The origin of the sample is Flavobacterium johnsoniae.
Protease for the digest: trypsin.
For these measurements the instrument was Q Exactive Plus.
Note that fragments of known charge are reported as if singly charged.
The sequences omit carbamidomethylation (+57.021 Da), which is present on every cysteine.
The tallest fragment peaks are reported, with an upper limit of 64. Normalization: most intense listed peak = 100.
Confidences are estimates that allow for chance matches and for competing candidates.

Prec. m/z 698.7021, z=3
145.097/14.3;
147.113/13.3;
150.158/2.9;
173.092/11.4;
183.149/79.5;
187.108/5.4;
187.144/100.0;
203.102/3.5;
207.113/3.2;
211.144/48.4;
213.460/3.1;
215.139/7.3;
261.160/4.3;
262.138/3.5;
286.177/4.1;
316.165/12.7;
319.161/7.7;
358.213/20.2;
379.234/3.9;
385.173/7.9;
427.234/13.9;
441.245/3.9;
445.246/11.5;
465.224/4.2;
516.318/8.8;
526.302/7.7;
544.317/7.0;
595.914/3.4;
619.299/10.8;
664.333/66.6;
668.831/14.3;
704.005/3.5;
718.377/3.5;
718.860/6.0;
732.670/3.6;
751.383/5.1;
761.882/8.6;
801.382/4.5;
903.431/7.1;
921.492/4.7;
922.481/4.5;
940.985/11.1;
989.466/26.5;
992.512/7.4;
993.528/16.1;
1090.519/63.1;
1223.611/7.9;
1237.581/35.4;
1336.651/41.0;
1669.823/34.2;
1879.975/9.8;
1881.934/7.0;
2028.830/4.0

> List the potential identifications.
{"TIPLFSVVFTSTHPTFGDK": "high"}

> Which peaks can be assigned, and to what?
- y1, 147.113
- int(IP-CO), 183.149
- int(SV), 187.108
- a2, 187.144
- int(IP), 211.144
- b2, 215.139
- int(LF), 261.160
- y2, 262.138
- int(SVV), 286.177
- y3, 319.161
- int(PLF), 358.213
- int(PLFS), 445.246
- int(PLFSV), 544.317
- y11++, 619.299
- y6, 664.333
- y12++, 668.831
- y13++, 718.377
- y14++, 761.882
- y7, 801.382
- y9, 989.466
- y10, 1090.519
- y11, 1237.581
- y12, 1336.651
- y15, 1669.823
- y17, 1879.975

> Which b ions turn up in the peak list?
b2.

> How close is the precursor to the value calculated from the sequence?
The computed m/z is 698.7017; the error is therefore +0.5 ppm.

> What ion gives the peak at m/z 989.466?
m/z 989.466 corresponds to y9, i.e. the last 9 residues (STHPTFGDK), charge 1+.

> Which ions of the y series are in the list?
y1, y2, y3, y6, y7, y9, y10, y11, y12, y13, y14, y15 and y17.